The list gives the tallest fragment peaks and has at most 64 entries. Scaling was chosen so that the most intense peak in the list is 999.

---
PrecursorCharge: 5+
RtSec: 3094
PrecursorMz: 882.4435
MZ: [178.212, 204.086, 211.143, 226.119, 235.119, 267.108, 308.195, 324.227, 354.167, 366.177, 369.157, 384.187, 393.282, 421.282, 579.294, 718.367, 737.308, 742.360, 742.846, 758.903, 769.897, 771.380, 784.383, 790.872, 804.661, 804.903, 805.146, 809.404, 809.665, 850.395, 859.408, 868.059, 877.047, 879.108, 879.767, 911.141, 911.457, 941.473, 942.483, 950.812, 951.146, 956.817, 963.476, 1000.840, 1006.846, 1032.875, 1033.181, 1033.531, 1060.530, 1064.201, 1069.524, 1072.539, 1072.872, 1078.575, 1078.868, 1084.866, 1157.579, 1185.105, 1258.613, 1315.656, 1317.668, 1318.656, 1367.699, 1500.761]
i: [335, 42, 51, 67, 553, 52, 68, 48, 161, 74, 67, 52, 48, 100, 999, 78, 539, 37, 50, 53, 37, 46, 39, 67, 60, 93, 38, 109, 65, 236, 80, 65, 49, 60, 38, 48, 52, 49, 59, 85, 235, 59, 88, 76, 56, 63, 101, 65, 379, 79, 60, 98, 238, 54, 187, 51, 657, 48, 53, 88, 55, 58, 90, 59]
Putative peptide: HPHEPHEHGRPPPPDKRDHLHGPPLPQGTPPLLPMSC[Carbamidomethyl]SR, probability 90%
Molecular formula: C193H295N63O53S2 | Calculated monoisotopic mass: 4407.1767 Da | Cleavages seen: 10 of 38 | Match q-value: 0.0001 | Precursor neutral mass: 4407.181 Da | Order taken from the database: H1-P2, H3-P12, P13-D15, K16-L25, P26-Q27, G28-T29, P34-R39
Fragment assignments:
211.143	internal PL
226.119	internal PQ
235.119	b2
267.108	internal HE
308.195	internal PPL
324.227	internal PLL
354.167	b3-H2O
366.177	internal DHL
369.157	y6++
384.187	internal PQGT
421.282	internal PPLL
579.294	y10++
737.308	y6
850.395	y7
859.408	b15++
956.817	b25+++
963.476	y8
1000.840	y27+++
1060.530	y9
1157.579	y10
1315.656	y12
1500.761	y27++

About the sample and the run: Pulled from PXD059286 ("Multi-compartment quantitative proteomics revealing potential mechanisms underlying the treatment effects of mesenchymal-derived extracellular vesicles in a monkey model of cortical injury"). The biological source of the sample is Macaca mulatta. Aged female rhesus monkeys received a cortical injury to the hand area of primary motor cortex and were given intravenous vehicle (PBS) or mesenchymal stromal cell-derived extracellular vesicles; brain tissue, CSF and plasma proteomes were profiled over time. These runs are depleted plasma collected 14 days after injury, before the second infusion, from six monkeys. The sample: material: depleted plasma; health: cortical injury of primary motor cortex; time: 14 days after injury (before second infusion). The digesting enzyme was trypsin. Spectra were recorded on Orbitrap Fusion Lumos using HCD fragmentation.